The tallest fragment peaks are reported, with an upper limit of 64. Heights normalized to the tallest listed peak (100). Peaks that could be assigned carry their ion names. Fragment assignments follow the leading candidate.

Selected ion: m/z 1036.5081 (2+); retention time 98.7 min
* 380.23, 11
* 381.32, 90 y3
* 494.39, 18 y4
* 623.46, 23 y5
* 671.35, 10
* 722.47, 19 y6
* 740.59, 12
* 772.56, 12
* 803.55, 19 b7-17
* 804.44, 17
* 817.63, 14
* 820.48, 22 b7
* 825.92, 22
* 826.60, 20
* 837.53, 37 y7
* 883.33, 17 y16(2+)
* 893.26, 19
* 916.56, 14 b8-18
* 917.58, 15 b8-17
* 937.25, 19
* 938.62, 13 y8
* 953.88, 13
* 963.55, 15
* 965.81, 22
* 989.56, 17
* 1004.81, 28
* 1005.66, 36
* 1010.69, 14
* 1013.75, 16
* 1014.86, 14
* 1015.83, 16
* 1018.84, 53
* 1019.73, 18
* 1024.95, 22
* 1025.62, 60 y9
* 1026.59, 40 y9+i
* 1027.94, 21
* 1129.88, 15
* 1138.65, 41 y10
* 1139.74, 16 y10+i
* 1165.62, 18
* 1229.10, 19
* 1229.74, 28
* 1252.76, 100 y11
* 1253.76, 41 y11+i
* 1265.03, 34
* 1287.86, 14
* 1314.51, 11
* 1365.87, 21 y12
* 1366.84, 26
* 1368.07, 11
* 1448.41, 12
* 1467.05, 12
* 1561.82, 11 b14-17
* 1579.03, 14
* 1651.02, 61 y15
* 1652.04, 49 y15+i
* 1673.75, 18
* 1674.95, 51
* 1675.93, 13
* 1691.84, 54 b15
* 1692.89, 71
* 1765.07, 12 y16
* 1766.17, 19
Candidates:
  FC[Carbamidomethyl]NPSTLNISTDVEIPEK[Label:13C(6)15N(2)] (prob. 0.99)
Formula: C83[13C]6H142N20[15N]2O32S
Calculated monoisotopic mass: 2071.0023 Da
Precursor mass error: -0.3 ppm
Matched intensity: 48%
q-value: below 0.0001
Protein match: Valine--tRNA ligase (valS, A6QHJ8)
Position in protein: 773-790
Species: Staphylococcus aureus
Precursor neutral mass: 2071.002 Da
Residues the ladder does not order: F1-C2, P4-T6, P16-K18

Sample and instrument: The origin of the sample is Staphylococcus aureus subsp. aureus str. Newman. The digesting enzyme was trypsin. Fragmentation by CID. Low-resolution MS/MS; allow 0.5 m/z on fragment masses.